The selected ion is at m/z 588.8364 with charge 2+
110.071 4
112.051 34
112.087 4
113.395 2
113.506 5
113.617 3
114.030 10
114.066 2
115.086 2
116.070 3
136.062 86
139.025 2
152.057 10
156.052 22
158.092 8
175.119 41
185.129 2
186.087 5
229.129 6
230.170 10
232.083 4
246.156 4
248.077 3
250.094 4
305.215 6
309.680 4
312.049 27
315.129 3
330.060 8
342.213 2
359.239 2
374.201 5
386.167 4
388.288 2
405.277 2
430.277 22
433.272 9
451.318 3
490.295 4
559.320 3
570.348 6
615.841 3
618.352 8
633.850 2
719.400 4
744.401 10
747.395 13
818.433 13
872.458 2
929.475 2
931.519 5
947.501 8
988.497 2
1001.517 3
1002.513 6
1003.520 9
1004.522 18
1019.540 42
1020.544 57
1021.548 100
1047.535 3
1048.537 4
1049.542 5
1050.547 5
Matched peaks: y1 +R at 175.12, y2 +A at 246.16, y3 +L at 359.24, y4 +A at 430.28, y5 +E at 559.32, y7 +GQ at 744.40, b1 +(+304.21)-Q at 433.27, b2 +G at 490.30, b3 +Q at 618.35, b4 +E at 747.40, b5 +A at 818.43, b6 +L at 931.52, y1-NH3 at 158.09, y2-NH3 at 229.13, y3-NH3 at 342.21, a1 at 405.28, a4 at 719.40, GQE internal at 315.13, GQEA internal at 386.17, imm R-NH3 at 112.09, tag ion at 305.22
Best candidate: (+304.21)-QGQEALAR (prob. 0.99)
Mods: a TMTpro tag on the N-terminus | Elemental formula: C43[13C]7H86N14[15N]2O16 | Mass error: -0.1 ppm | Protein match: Tubulin-specific chaperone C (TBCC, Q15814) | Location: 112-119

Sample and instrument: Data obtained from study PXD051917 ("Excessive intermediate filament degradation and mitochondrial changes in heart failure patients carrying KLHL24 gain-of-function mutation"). Sampled organism(s): Homo sapiens. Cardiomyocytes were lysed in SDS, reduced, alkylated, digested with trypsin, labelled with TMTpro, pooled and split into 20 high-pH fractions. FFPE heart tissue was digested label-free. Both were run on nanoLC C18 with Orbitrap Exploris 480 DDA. Digest: trypsin. The peptide ions were fragmented by HCD; the mass spectrometer was Orbitrap Exploris 480.